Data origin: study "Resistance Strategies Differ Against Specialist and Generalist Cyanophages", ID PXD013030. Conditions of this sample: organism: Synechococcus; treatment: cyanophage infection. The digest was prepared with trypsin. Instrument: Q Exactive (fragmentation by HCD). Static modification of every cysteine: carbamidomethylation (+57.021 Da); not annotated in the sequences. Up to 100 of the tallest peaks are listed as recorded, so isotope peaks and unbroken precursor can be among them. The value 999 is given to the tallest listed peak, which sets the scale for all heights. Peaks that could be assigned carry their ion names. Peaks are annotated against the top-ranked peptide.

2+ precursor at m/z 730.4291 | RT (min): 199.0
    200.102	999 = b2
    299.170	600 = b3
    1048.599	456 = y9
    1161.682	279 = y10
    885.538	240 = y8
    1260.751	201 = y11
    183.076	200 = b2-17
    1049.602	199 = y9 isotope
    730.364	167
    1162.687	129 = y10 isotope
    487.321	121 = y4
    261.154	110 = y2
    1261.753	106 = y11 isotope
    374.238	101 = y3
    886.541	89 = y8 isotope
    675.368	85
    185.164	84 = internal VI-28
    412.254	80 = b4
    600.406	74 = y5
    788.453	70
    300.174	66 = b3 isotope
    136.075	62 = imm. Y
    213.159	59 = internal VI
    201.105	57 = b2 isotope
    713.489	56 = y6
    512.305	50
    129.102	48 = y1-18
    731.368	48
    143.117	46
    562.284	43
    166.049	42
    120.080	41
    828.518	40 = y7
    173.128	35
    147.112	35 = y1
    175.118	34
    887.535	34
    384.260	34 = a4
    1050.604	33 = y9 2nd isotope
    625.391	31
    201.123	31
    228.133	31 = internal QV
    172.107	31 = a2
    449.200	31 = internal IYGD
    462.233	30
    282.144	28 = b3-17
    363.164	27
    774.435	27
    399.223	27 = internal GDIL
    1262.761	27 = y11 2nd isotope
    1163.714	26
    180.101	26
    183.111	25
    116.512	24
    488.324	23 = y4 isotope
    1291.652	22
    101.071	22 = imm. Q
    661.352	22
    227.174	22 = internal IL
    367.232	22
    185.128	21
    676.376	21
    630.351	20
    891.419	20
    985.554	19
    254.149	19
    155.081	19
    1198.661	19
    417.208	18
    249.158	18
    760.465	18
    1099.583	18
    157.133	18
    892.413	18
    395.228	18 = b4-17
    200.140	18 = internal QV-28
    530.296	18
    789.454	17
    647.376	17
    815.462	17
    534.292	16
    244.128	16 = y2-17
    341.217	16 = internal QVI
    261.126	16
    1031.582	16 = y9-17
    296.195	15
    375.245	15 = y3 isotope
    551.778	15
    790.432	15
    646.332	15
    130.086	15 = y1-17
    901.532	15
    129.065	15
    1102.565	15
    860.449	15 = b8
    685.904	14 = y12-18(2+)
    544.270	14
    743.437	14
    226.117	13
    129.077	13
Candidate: AQVIYGDILLLNK, confident, 99%
Modifications: none | Calculated monoisotopic mass: 1458.8446 Da | Mass error: -0.7 ppm | Stretches of unproven order: A1-Q2